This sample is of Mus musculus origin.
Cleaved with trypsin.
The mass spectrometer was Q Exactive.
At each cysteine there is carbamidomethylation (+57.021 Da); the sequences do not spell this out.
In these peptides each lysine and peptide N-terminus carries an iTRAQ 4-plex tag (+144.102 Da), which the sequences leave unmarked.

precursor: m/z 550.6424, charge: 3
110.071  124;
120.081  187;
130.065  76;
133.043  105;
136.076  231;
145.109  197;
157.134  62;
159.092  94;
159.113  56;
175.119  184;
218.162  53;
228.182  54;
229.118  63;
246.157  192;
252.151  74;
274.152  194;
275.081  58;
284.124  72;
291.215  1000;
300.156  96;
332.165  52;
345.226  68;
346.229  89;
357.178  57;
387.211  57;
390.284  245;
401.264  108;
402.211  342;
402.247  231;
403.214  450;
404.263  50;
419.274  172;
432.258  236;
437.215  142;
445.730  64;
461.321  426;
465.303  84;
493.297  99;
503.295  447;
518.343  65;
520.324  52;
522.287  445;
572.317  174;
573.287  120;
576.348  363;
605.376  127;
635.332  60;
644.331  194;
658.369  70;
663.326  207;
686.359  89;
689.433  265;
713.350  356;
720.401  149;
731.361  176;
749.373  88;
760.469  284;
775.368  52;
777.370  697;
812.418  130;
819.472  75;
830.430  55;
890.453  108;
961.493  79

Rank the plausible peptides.
* SSLACNIALDAVK, near certain, 99%

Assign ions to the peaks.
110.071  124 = ?;
120.081  187 = ?;
130.065  76 = ?;
133.043  105 = imm(C(cam));
136.076  231 = ?;
145.109  197 = whole tag;
157.134  62 = ?;
159.092  94 = ?;
159.113  56 = ?;
175.119  184 = ?;
218.162  53 = ?;
228.182  54 = ?;
229.118  63 = internal-LD;
246.157  192 = ?;
252.151  74 = ?;
274.152  194 = ?;
275.081  58 = internal-CN;
284.124  72 = ?;
291.215  1000 = y1;
300.156  96 = internal-ALD;
332.165  52 = ?;
345.226  68 = ?;
346.229  89 = ?;
357.178  57 = ?;
387.211  57 = ?;
390.284  245 = y2;
401.264  108 = ?;
402.211  342 = ?;
402.247  231 = ?;
403.214  450 = ?;
404.263  50 = a3;
419.274  172 = ?;
432.258  236 = b3;
437.215  142 = ?;
445.730  64 = ?;
461.321  426 = y3;
465.303  84 = ?;
493.297  99 = ?;
503.295  447 = b4;
518.343  65 = ?;
520.324  52 = ?;
522.287  445 = ?;
572.317  174 = ?;
573.287  120 = ?;
576.348  363 = y4;
605.376  127 = ?;
635.332  60 = a5;
644.331  194 = ?;
658.369  70 = ?;
663.326  207 = b5;
686.359  89 = ?;
689.433  265 = y5;
713.350  356 = ?;
720.401  149 = ?;
731.361  176 = ?;
749.373  88 = a6;
760.469  284 = y6;
775.368  52 = ?;
777.370  697 = b6;
812.418  130 = ?;
819.472  75 = ?;
830.430  55 = ?;
890.453  108 = b7;
961.493  79 = b8

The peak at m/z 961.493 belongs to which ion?
The ion observed at m/z 961.493 is b8. It represents the first 8 residues (SSLACNIA), charge 1+.